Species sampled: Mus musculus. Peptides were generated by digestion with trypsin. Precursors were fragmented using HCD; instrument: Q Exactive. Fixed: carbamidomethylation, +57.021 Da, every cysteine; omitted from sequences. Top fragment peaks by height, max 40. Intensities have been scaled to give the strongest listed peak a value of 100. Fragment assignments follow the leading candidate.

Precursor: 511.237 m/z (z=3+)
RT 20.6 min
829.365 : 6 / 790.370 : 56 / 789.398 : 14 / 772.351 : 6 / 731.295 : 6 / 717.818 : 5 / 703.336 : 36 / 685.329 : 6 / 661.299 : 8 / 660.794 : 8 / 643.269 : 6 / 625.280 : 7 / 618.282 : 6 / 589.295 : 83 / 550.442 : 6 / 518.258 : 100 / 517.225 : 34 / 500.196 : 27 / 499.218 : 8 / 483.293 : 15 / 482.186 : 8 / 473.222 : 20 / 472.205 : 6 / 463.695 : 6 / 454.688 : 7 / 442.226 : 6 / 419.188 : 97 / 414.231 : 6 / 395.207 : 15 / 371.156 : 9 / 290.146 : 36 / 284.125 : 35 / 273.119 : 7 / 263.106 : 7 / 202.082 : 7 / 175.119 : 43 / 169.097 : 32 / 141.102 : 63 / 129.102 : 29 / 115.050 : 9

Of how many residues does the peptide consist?
13 residues long.

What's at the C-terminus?
Arginine, symbol R.

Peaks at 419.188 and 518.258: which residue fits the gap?
The distance between the peaks is 99.070, which fits the residue mass of valine (V), 99.068.

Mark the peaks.
141.102 = a2; 169.097 = b2; 175.119 = y1; 202.082 = int. SN; 273.119 = y2-NH3; 284.125 = b3; 290.146 = y2; 371.156 = b4; 419.188 = y3; 463.695 = b8-NH3^2; 472.205 = b8^2; 482.186 = b5-H2O; 499.218 = b9-NH3^2; 500.196 = b5; 518.258 = y4; 589.295 = y5; 685.329 = y6-H2O; 703.336 = y6; 717.818 = y12^2; 772.351 = y7-H2O; 790.370 = y7; 829.365 = b7

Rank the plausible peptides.
PADSEK[GG]SNAVEDR [0.99]